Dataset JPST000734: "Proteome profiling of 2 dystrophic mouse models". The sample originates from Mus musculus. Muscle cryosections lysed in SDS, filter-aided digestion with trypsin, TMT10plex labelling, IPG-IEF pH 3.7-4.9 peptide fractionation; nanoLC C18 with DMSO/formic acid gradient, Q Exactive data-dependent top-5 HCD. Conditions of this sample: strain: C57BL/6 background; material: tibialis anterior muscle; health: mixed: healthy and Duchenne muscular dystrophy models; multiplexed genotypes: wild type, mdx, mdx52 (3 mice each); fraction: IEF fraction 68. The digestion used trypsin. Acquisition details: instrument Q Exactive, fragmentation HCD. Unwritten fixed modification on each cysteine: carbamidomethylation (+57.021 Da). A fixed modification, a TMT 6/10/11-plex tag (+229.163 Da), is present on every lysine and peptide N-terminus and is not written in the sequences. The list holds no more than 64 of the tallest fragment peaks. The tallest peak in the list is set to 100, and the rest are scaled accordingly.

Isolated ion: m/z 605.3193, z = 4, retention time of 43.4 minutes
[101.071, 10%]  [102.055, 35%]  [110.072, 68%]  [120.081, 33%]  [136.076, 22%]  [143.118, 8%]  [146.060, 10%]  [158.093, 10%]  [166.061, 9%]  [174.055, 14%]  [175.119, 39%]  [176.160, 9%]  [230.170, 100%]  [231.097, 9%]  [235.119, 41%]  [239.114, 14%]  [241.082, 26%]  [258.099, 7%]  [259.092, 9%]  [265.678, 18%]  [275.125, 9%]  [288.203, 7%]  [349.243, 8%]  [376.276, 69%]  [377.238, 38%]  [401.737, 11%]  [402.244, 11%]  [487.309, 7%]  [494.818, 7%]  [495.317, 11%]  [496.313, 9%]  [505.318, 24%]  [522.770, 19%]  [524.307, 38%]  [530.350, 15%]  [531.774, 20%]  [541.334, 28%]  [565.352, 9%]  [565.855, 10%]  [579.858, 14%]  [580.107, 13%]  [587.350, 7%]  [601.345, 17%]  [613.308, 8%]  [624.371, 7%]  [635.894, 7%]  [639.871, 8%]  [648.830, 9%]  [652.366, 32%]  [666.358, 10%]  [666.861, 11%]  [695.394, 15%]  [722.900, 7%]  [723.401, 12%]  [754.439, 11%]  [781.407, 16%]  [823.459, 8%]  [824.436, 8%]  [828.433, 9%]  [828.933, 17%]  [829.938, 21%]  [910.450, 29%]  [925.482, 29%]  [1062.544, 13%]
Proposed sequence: FFQEEVIPHHTEW[Trp->Kynurenin]EK (highly likely)
Modified residues: oxidation to kynurenine on W13; Bond coverage: 12 of 14; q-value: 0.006
Interpreted peaks: imm(Q) at 101.071; imm(E) at 102.055; imm(H) at 110.072; imm(F) at 120.081; whole tag at 230.170; internal TE at 231.097; internal PH at 235.119; internal HT at 239.114; internal EE-H2O at 241.082; internal EE at 259.092; internal HH at 275.125; a1 at 349.243; y1 at 376.276; b1 at 377.238; y2-H2O at 487.309; a2 at 496.313; y2 at 505.318; y6-H2O 2+ at 522.770; b2 at 524.307; y6 2+ at 531.774; a3 at 624.371; y8 2+ at 648.830; b3 at 652.366; y3 at 695.394; b4 at 781.407; y4 at 824.436; b5 at 910.450; y5 at 925.482; y6 at 1062.544